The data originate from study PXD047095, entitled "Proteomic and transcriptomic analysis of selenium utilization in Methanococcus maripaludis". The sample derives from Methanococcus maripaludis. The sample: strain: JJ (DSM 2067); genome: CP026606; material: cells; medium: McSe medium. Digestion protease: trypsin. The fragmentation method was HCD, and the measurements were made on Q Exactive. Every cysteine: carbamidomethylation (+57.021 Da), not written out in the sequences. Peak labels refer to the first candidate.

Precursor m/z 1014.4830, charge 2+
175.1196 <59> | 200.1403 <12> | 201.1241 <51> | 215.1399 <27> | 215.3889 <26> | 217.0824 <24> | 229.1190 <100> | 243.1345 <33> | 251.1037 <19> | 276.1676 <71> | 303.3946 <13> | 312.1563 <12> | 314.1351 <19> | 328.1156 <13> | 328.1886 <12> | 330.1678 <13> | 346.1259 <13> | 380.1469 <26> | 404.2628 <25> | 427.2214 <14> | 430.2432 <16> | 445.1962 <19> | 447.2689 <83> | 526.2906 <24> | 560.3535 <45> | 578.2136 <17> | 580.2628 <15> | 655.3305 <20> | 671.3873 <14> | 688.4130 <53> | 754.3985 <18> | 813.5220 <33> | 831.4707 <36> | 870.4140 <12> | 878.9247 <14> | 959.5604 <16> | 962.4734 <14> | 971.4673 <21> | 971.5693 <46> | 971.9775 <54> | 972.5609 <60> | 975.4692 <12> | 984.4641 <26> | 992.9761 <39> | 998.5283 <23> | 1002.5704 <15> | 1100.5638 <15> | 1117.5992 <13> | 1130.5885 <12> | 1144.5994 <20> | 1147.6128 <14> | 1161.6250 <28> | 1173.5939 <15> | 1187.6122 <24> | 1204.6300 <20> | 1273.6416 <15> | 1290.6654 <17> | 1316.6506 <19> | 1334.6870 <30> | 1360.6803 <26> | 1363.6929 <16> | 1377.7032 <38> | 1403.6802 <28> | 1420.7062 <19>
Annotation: 175.1196 is y1, 201.1241 is a2, 229.1190 is b2, 276.1676 is y2, 312.1563 is b3-H2O, 328.1156 is internal ETD-H2O, 330.1678 is b3, 346.1259 is internal ETD, 380.1469 is internal TDY, 404.2628 is y3, 445.1962 is b4, 1002.5704 is y7, 1100.5638 is y8-NH3, 1117.5992 is y8, 1187.6122 is y9-NH3, 1204.6300 is y9, 1316.6506 is y10-NH3, 1403.6802 is y11-NH3, 1420.7062 is y11
Peptide: VETDYSESDK[Succinyl]EQLKTR
Confidence: fair
Next best: VETDYSESDKEQLK[Succinyl]TR, speculative
Positional isomers that this scan does not fully resolve.
Neutral mass: 2026.951 Da